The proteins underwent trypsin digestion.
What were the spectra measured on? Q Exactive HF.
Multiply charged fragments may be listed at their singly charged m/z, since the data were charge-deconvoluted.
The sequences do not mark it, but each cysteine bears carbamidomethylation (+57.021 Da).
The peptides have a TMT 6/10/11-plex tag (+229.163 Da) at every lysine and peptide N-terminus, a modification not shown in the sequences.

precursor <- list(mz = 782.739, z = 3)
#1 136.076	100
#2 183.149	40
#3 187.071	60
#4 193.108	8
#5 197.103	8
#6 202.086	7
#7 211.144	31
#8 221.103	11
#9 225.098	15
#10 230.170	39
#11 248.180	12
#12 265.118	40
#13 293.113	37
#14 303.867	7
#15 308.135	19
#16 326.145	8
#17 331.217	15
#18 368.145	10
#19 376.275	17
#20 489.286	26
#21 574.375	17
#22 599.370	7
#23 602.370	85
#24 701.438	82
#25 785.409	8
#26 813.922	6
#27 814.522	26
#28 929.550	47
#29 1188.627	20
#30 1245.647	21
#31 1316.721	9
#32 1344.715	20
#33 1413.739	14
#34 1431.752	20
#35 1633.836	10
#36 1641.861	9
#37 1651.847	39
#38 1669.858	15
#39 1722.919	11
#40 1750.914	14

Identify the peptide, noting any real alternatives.
TTGIVLDSGDGVSHTVPIYEG (prob. 99%)

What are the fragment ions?
immonium Y = 136.08, int(PI-CO) = 183.15, y2-H2O = 187.07, int(SH-CO) = 197.10, int(PI) = 211.14, int(SH) = 225.10, tag ion = 230.17, int(YE-CO) = 265.12, int(YE) = 293.11, int(SHT-H2O) = 308.14, int(SHT) = 326.15, b1 = 331.22, y3 = 368.15, b3 = 489.29, a4 = 574.38, b4 = 602.37, b5 = 701.44, b6 = 814.52, b7 = 929.55, b10 = 1188.63, b11 = 1245.65, a12 = 1316.72, b12 = 1344.72, b13-H2O = 1413.74, b13 = 1431.75, a15 = 1641.86, b15-H2O = 1651.85, b15 = 1669.86, b16-H2O = 1750.91

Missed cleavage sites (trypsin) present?
Zero missed sites.